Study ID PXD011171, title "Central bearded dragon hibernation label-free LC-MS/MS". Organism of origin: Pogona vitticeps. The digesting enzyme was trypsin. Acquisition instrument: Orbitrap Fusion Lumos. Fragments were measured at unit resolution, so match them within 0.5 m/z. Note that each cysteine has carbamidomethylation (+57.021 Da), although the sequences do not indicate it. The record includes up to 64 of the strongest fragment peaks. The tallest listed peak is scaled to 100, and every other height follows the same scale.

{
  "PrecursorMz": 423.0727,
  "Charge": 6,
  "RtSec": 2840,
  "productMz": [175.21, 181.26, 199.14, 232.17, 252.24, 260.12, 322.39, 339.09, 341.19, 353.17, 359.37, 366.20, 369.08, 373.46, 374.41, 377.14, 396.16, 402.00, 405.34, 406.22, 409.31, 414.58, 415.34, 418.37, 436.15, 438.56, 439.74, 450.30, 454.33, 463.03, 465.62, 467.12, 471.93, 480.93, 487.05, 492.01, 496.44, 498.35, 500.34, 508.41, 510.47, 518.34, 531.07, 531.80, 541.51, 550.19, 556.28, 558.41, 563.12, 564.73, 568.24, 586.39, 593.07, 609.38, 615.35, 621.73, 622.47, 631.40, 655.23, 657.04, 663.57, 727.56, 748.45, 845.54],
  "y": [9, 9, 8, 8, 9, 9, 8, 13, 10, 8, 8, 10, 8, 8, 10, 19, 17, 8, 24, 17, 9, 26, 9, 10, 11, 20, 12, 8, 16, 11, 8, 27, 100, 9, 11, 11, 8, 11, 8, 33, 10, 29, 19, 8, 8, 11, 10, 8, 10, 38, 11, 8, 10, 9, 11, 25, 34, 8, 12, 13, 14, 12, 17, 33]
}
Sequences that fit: {"TTPTAVVSSVHKTELHPGKLQFR": "secure, 99%"}
Mods: none; Elemental formula: C113H185N33O33; Monoisotopic mass: 2532.3813 Da; Backbone bonds with an ion: 7 of 22; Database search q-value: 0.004; Source protein: Dihydrolipoamide acetyltransferase component of pyruvate dehydrogenase complex (PDHX, A0A6J0SUB9); Position in protein: 155-177; Taxon: Pogona vitticeps; Order not shown by the fragments: T1-V7, S8-H11, T13-P17, G18-L20
Labelled peaks:
y16³⁺	622.47
y7 or y14²⁺	845.54
y6	748.45
b5-H2O	454.33
y11²⁺	663.57
y12²⁺	727.56
y1	175.21
y3	450.30
y2	322.39
b11-H2O²⁺	531.80